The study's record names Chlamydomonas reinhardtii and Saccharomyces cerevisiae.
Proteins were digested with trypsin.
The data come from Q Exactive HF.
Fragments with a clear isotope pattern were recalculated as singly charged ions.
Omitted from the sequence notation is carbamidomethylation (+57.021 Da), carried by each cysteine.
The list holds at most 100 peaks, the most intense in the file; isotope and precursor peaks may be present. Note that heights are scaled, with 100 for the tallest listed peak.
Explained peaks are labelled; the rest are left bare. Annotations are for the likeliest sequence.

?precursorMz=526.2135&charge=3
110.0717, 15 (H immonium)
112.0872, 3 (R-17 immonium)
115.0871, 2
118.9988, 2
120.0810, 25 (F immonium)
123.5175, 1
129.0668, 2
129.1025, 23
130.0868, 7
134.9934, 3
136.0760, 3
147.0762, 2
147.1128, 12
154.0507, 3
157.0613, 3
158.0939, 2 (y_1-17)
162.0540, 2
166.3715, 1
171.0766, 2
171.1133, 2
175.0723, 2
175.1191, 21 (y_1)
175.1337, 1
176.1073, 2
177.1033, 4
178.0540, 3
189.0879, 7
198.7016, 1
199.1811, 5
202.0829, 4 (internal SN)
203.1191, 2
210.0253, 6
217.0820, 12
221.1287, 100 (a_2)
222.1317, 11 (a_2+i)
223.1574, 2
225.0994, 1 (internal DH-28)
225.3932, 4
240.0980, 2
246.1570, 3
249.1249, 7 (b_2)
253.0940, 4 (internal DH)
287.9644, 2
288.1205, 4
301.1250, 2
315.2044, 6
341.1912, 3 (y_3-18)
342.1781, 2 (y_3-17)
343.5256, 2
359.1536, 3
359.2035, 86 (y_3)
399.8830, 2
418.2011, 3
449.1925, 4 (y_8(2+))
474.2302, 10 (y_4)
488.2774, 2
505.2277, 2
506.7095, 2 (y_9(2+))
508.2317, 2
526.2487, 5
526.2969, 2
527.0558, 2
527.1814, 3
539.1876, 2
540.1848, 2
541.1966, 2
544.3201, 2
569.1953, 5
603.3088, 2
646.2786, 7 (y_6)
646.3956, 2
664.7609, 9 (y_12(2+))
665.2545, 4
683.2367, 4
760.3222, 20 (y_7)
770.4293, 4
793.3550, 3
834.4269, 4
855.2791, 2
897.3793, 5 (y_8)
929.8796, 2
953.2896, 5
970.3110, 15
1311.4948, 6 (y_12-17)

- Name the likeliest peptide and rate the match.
  #1 TFSNDDHNGDDPSR (confidence 99%)

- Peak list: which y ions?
  y1, y3, y4, y6, y7, y8, y9 and y12.

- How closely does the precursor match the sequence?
  Since the calculated m/z is 526.2135, the error works out to +0.1 ppm.